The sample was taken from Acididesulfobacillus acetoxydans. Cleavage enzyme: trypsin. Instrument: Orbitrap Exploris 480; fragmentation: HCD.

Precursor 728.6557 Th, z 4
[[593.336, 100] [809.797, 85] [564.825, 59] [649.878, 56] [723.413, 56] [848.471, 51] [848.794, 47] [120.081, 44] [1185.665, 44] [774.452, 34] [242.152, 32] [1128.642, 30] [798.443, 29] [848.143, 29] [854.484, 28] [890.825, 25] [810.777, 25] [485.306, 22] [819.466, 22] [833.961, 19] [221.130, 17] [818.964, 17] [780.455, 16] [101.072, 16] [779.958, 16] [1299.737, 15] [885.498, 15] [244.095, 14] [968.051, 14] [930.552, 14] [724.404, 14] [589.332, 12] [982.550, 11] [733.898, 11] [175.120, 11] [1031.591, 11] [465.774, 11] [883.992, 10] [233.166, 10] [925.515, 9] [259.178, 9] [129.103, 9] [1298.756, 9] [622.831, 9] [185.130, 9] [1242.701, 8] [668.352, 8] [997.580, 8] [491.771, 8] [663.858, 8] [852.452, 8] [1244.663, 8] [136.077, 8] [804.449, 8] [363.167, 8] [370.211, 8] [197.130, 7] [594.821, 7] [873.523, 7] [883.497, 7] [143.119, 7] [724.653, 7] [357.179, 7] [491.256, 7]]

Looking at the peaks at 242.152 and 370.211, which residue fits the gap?
The gap equals 128.059 and corresponds to glutamine (Q), which has a residue mass of 128.059.

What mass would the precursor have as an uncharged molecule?
The m/z less the proton mass (1.00728), all multiplied by 4, is 2910.594 Da.

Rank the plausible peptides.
{"AGLQDPNRPLGSFLFLGPTGVGKTELAR": "99%"}

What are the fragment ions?
y1 +R 175.12, y5 589.33, y7 +GK 774.45, y8 +V 873.52, y9 +G 930.55, y9++ 465.77, y10 +T 1031.59, y11 +P 1128.64, y11++ 564.83, y12 +G 1185.67, y12++ 593.34, y13 +L 1298.76, y13++ 649.88, y14++ +F 723.41, y15++ +L 779.96, y18++ +GSF 925.52, y23+++ 809.80, y24+++ +D 848.14, y25+++ +Q 890.83, b3 +AGL 242.15, b4 +Q 370.21, b14++ 733.90, b12-H2O++ 594.82, b13-H2O++ 668.35, a2 101.07, precursor-NH3++++ 724.40, int. LA 185.13, int. QD 244.10, int. LQD 357.18, imm(F) 120.08, precursor-NH3++++ isotope 724.65, y15++ isotope 780.46, y24+++ isotope 848.47